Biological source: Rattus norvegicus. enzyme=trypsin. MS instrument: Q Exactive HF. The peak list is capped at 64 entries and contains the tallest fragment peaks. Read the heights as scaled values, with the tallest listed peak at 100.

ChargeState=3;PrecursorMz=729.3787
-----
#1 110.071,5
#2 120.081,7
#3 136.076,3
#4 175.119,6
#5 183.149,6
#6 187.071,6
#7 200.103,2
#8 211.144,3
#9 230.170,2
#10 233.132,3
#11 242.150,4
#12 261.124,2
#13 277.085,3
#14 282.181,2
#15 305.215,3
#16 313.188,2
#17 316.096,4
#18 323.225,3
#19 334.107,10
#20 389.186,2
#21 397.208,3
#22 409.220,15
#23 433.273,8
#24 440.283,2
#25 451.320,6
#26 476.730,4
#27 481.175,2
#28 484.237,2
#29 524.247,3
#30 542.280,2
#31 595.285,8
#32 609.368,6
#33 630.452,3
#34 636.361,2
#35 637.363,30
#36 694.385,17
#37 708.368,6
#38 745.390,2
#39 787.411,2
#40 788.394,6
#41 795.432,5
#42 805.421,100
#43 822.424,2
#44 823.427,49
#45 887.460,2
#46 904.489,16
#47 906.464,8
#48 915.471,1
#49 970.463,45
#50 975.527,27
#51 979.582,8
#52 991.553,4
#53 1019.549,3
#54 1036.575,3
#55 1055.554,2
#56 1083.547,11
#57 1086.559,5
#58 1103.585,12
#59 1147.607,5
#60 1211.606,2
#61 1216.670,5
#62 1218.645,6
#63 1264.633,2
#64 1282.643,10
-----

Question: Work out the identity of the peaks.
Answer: 175.12 -> y1, 409.22 -> y3, 524.25 -> y4, 595.29 -> y5, 708.37 -> y6, 805.42 -> y7, 904.49 -> y8, 975.53 -> y9, 1103.59 -> y10, 1216.67 -> y11, 433.27 -> b1, 637.36 -> b3, 694.39 -> b4, 823.43 -> b5, 970.46 -> b6, 1083.55 -> b7, 1211.61 -> b8, 1282.64 -> b9, 787.41 -> y7-18, 788.39 -> y7-17, 887.46 -> y8-17, 1086.56 -> y10-17, 906.46 -> b6-64, 1019.55 -> b7-64, 1147.61 -> b8-64, 1218.65 -> b9-64, 1264.63 -> b9-18, 609.37 -> a3, 795.43 -> a5, 1055.55 -> a7, 183.15 -> internal-PL-28, 187.07 -> internal-GE, 200.10 -> internal-QA, 211.14 -> internal-PL, 242.15 -> internal-LQ, 277.09 -> internal-EM[Oxidation], 282.18 -> internal-PLA, 313.19 -> internal-LQA, 316.10 -> internal-GEM[Oxidation]-18, 334.11 -> internal-GEM[Oxidation], 389.19 -> internal-M[Oxidation]LQ, 397.21 -> internal-PLAD, 481.18 -> internal-FGEM[Oxidation], 484.24 -> internal-PLADS, 120.08 -> imm F, 305.22 -> cleaved tag

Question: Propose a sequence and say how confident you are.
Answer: [TMTpro]-QGFGEM[Oxidation]LQAVPLADSFR (confidence 99%)

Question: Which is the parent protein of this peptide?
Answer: DNA repair nuclease/redox regulator APEX1 (Apex1, P43138), residues 237 to 253.

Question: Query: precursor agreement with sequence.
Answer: The computed m/z is 729.3794; the error is therefore -0.9 ppm.

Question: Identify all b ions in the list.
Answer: b1, b3, b4, b5, b6, b7, b8 and b9.

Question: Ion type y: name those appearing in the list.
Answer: y1, y3, y4, y5, y6, y7, y8, y9, y10 and y11.